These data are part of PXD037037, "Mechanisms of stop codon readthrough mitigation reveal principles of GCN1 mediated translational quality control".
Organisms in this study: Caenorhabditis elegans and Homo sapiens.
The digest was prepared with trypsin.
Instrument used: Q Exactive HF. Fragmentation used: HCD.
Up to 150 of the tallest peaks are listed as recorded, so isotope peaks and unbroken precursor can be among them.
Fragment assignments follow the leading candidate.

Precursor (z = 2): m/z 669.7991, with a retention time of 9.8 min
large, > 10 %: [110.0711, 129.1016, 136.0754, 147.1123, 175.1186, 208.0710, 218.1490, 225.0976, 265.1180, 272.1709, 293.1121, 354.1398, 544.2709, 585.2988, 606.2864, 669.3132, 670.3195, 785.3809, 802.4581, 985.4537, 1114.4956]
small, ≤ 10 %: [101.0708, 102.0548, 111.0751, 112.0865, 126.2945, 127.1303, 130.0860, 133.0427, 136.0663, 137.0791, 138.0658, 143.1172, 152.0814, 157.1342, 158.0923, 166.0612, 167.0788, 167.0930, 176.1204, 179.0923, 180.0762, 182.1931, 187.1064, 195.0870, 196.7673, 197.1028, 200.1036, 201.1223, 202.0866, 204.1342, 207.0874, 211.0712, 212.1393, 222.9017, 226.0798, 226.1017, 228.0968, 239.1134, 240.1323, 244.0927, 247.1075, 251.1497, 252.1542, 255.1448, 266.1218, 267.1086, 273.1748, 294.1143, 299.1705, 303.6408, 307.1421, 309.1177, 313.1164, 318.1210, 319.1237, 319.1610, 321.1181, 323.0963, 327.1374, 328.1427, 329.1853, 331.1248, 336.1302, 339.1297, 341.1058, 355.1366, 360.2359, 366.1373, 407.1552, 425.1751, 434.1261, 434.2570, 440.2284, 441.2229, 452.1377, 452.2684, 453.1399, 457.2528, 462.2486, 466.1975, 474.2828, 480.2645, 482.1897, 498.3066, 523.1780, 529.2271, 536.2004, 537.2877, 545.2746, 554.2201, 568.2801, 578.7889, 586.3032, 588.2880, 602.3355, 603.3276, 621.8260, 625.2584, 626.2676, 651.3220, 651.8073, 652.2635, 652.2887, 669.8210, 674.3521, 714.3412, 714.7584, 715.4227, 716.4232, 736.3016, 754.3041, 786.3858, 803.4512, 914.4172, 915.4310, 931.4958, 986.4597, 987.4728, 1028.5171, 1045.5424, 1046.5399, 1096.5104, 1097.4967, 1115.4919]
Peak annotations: 175.1186 y1, 272.1709 y2, 585.2988 y5, 714.3412 y6, 785.3809 y7, 914.4172 y8, 985.4537 y9, 1114.4956 y10, 225.0976 b2, 354.1398 b3, 425.1751 b4, 554.2201 b5, 625.2584 b6, 754.3041 b7, 158.0923 y1-NH3, 255.1448 y2-NH3, 207.0874 b2-H2O, 336.1302 b3-H2O, 197.1028 a2, 239.1134 internal-HE-CO, 267.1086 internal-HE, 102.0548 Imm-E, 110.0711 Imm-H, 112.0865 Imm-R-NH3, 111.0751 Imm-H isotope, 176.1204 y1 isotope, 226.1017 b2 isotope, 273.1748 y2 isotope, 586.3032 y5 isotope, 626.2676 b6 isotope, 786.3858 y7 isotope, 986.4597 y9 isotope, 1115.4919 y10 isotope
Best hit: SHEAEAEPSEPR
Confidence in the match: 99%
Matched intensity: 37% | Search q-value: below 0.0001 | Protein: Protein MANBAL (MANBAL, Q9NQG1) | Position in protein: 47-58 | Stretches of unproven order: S1-H2, P8-E10